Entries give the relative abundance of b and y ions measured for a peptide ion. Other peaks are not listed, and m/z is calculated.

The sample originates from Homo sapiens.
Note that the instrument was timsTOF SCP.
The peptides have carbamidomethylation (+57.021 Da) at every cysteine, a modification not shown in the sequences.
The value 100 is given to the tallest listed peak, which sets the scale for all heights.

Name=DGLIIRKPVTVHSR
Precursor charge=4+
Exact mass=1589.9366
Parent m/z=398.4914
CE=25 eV
M/Z,Relative,Annotation
262.151,39,y2
399.210,71,y3
399.224,44,b4
462.275,34,y8 2+
498.278,72,y4
596.874,7,b11 2+
599.326,100,y5
653.409,87,y11 2+
698.394,46,y6
795.447,61,y7

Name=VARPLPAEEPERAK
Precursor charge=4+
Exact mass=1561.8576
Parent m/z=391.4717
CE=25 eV
M/Z,Relative,Annotation
300.677,54,y5 2+
327.214,73,b3
374.251,67,y3
424.267,96,b4
503.294,59,y4
537.351,58,b5
570.306,100,y10 2+
600.346,53,y5
729.389,61,y6
858.432,75,y7
929.469,59,y8

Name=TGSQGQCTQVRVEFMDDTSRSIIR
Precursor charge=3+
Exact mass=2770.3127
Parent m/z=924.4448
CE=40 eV
M/Z,Relative,Annotation
416.754,100,y7 2+
474.267,54,y8 2+
488.319,22,y4
731.452,20,y6
820.325,27,b8
912.904,76,b16 2+
1062.554,51,y9
1340.663,39,y11

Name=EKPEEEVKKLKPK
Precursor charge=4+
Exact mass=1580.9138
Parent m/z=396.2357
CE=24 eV
M/Z,Relative,Annotation
244.166,41,y2
371.271,100,y6 2+
372.261,84,y3
420.805,46,y7 2+
485.345,52,y4
549.848,48,y9 2+
613.440,52,y5
741.535,60,y6

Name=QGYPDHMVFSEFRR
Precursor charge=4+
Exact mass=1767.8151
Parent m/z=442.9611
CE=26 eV
M/Z,Relative,Annotation
239.648,44,y3 2+
304.169,43,y4 2+
421.219,28,y6 2+
470.754,67,y7 2+
478.288,43,y3
536.274,100,y8 2+
604.803,24,y9 2+
662.317,46,y10 2+
694.363,32,y5
940.500,24,y7

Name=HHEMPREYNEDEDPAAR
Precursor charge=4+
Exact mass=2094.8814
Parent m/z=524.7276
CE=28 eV
M/Z,Relative,Annotation
246.156,44,y2
275.125,51,b2
317.193,34,y3
404.168,63,b3
414.246,100,y4
459.206,50,b7 2+
529.273,53,y5
535.208,19,b4
540.738,60,b8 2+
597.759,58,b9 2+
632.261,33,b5
658.315,15,y6
662.280,60,b10 2+
719.794,71,b11 2+
773.342,47,y7
781.348,37,y13 2+
841.829,36,b13 2+
902.385,8,y8

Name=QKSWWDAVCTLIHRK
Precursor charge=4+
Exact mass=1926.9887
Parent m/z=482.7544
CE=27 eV
M/Z,Relative,Annotation
303.214,64,y2
333.724,100,y5 2+
344.193,45,b3
440.273,46,y3
464.263,81,y7 2+
549.316,61,y9 2+
553.357,72,y4
606.830,52,y10 2+
666.441,48,y5
767.489,58,y6
927.519,50,y7